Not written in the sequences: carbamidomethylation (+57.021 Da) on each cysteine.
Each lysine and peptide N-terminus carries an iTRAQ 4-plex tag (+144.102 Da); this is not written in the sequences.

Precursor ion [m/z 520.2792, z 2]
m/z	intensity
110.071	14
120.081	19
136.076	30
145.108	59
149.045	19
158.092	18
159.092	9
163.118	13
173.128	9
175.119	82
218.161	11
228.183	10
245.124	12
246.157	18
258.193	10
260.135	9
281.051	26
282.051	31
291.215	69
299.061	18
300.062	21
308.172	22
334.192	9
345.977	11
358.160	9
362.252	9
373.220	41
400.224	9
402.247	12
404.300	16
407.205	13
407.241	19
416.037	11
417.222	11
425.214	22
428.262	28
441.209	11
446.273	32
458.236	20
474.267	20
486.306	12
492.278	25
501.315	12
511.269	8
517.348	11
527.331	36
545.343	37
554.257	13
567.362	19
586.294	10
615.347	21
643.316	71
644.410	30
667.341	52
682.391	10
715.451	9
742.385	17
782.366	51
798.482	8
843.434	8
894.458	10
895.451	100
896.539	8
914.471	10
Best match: LDLEYSR (99%)
Calculated monoisotopic mass: 1038.5468 Da | Error: -2.8 ppm | Backbone bonds with an ion: 5 of 6 | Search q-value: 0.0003 | Source protein: Evolutionarily conserved signaling intermediate in Toll pathway, mitochondrial (Ecsit, Q9QZH6) | Location: 332-338 | Precursor neutral mass: 1038.544 Da
Peak assignments:
ion	m/z
y1	175.119
y3	425.214
y4	554.257
y5	667.341
y6	782.366
b1	258.193
b2	373.220
b3	486.306
b4	615.347
y1-NH3	158.092
y2-NH3	245.124
y3-H2O	407.205
internal DLE	358.160
imm Y	136.076
whole tag	145.108

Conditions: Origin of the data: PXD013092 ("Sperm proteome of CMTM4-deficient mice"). The sample was obtained from Mus musculus. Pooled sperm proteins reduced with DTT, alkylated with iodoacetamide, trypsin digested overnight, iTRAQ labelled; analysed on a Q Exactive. Conditions of this sample: material: sperm; itraq mix: Cmtm4 knockout and wild type. Proteins were subjected to digestion with trypsin. The mass spectrometer used for acquisition was Q Exactive.